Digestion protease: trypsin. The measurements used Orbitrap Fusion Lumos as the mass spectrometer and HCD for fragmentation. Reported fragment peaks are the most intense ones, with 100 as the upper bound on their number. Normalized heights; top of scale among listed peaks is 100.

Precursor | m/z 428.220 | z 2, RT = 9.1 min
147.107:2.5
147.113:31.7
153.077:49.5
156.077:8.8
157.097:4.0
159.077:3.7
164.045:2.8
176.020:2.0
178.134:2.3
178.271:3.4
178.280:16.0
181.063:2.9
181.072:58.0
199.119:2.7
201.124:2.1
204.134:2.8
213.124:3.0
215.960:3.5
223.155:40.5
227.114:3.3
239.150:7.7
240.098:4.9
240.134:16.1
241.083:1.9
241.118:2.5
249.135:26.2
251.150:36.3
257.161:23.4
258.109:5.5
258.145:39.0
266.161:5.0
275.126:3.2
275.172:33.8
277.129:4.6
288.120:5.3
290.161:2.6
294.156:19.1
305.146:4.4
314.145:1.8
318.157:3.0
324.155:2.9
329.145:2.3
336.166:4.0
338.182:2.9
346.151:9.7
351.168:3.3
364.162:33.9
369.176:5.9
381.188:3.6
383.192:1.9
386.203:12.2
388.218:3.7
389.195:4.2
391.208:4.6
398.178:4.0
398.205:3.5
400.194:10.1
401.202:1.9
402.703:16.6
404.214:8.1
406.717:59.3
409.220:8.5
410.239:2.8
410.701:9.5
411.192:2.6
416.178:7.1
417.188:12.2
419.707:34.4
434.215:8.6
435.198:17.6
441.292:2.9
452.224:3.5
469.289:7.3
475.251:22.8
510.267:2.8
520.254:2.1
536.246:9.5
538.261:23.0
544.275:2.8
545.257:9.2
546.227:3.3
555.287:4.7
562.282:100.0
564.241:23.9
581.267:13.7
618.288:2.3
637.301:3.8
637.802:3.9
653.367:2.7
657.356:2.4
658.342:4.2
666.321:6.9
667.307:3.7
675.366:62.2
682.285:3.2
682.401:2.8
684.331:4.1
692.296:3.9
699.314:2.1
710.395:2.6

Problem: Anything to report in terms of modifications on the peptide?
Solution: Yes: carbamylation on the N-terminus.

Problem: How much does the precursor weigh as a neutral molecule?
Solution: 854.425 Da. Working: subtract the proton mass 1.00728 from the m/z, then multiply by 2.

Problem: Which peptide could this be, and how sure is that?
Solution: [Carbamyl]-HISAEQK
Estimated confidence: 90%

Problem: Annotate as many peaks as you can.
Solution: 147.113 is y1, 153.077 is a1, 159.077 is internal SA, 181.072 is b1, 201.124 is internal IS, 240.098 is internal EQ-H2O, 257.161 is y2-H2O, 258.109 is internal EQ, 258.145 is y2-NH3, 266.161 is a2, 275.172 is y2, 288.120 is internal SAE, 294.156 is b2, 329.145 is internal AEQ, 381.188 is b3, 386.203 is y3-H2O, 401.202 is internal ISAE, 404.214 is y3, 416.178 is internal SAEQ, 419.707 is precursor-NH3^2+, 434.215 is b4-H2O, 452.224 is b4, 475.251 is y4, 544.275 is y5-H2O, 545.257 is y5-NH3, 562.282 is y5, 581.267 is b5, 657.356 is y6-H2O, 658.342 is y6-NH3, 675.366 is y6, 692.296 is b6-NH3

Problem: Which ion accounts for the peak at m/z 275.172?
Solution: The peak at m/z 275.172 belongs to y2, i.e. the last 2 residues (QK), charge 1+.

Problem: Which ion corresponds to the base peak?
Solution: mz=562.282; ion=y5; description=the last 5 residues (SAEQK), charge 1+

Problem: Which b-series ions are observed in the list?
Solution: b1, b2, b3, b4 and b5.